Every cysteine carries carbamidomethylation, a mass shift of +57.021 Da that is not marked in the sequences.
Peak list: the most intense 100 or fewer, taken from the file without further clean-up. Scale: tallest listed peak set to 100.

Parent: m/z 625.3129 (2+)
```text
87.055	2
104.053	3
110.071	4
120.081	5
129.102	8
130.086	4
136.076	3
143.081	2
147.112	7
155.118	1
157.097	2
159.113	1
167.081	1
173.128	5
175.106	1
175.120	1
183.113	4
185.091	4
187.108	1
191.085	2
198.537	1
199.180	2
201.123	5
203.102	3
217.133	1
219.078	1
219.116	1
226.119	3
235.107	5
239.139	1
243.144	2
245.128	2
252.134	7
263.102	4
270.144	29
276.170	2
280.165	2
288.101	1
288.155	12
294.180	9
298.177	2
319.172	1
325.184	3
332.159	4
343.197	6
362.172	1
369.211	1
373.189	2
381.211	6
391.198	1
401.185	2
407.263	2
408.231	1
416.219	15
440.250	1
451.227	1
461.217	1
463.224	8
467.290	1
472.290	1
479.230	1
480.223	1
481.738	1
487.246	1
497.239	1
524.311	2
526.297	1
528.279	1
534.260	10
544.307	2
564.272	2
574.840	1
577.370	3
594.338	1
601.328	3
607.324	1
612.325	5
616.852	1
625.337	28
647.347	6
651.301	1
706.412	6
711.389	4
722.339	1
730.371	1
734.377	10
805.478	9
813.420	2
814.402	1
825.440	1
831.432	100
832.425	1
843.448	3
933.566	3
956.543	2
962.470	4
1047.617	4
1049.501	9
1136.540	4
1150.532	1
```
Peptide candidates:
1. LSSMPSLAGSGSR, probability 99%
PTMs: none | Intensity explained: 55% | Backbone bonds with an ion: 10 of 12 | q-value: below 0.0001 | Protein: GRIP domain-containing protein (SMACR_06837, A0A8S8ZL06) | Location: 1049-1061 | Order taken from the database: G9-S10, G11-S12
Explained peaks: y1 at 175.120 | y3 at 319.172 | y5 at 463.224 | y6 at 534.260 | y7 at 647.347 | y8 at 734.377 | y9 at 831.432 | y9(2+) at 416.219 | y10 at 962.470 | y10(2+) at 481.738 | y11 at 1049.501 | y12 at 1136.540 | b2 at 201.123 | b3 at 288.155 | y9-18 at 813.420 | y9-17 at 814.402 | b2-18 at 183.113 | b3-18 at 270.144 | b4-18 at 401.185 | a2 at 173.128 | internal PS-28 at 157.097 | internal PS-18 at 167.081 | internal PS at 185.091 | internal SM-28 at 191.085 | internal SM at 219.078 | internal PSL-18 at 280.165 | internal PSL at 298.177 | internal PSLA at 369.211 | M immonium at 104.053

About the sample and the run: The sample is from Sordaria macrospora. Digestion of the proteins employed trypsin.